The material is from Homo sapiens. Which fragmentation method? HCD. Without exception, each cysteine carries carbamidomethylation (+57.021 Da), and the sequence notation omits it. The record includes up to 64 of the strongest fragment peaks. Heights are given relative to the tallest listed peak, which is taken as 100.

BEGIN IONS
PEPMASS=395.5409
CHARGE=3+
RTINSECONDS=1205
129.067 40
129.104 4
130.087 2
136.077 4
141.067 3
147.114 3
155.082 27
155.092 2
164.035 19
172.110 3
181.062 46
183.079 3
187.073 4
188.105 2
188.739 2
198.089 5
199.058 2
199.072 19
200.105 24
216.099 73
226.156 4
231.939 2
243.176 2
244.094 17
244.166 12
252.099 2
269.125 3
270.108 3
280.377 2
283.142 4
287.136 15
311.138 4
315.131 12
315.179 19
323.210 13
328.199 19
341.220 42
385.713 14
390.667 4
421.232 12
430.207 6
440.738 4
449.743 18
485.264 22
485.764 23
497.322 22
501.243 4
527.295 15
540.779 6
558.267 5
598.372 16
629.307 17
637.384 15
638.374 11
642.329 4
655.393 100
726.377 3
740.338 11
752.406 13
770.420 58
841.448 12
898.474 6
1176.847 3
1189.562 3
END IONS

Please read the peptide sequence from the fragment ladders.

The 3+ precursor at m/z 395.5409 corresponds to a neutral mass of 1183.601 Da.

y ladder, starting at 19.018 for water plus a proton, read from the C-terminus:
y1 147.114: +128.096 = K
y2 244.166: +97.052 = P
y3 341.220: +97.054 = P
y4 497.322: +156.102 = R
y5 598.372: +101.050 = T
y6 655.393: +57.021 = G
y7 770.420: +115.027 = D
y? 898.474: +128.054 = a gap consistent with Q, or A + G
Step from the final y ion to the whole peptide (MH+): 286.13 = an unresolved gap

Beginning at a proton (1.007), read the b ions from the N-terminus:
b2 216.099: +215.092 = a gap consistent with N + T, or Q + S
b3 287.136: +71.037 = A

Reading, N- to C-terminus: <215.092>A<128.054>DGTRPPK (unresolved stretches are given as masses).

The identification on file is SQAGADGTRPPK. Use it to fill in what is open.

215.092 = SQ (calculated 215.091)
128.054 = GA (calculated 128.059)
The peptide's calculated mass is 1183.595 Da.

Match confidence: confident, 99%
Ion assignments:
ion	m/z
internal AG	129.067
y_1-18	129.104
y_1-17	130.087
y_1	147.114
internal QA-28	172.110
internal AD	187.073
a_2	188.105
b_2-18	198.089
b_2-17	199.072
internal QA	200.105
b_2	216.099
y_2-18	226.156
internal GAD	244.094
y_2	244.166
b_3-18	269.125
b_3-17	270.108
b_3	287.136
internal AGAD	315.131
internal GTR	315.179
y_3-18	323.210
y_6^2+	328.199
y_3	341.220
y_7^2+	385.713
y_8^2+	421.232
internal DGTR	430.207
y_9-18^2+	440.738
y_9^2+	449.743
y_10^2+	485.264
y_10^2+ iso1	485.764
y_4	497.322
y_11-17^2+	540.779
y_5	598.372
y_6-18	637.384
y_6	655.393
y_7-18	752.406
y_7	770.420
y_9	898.474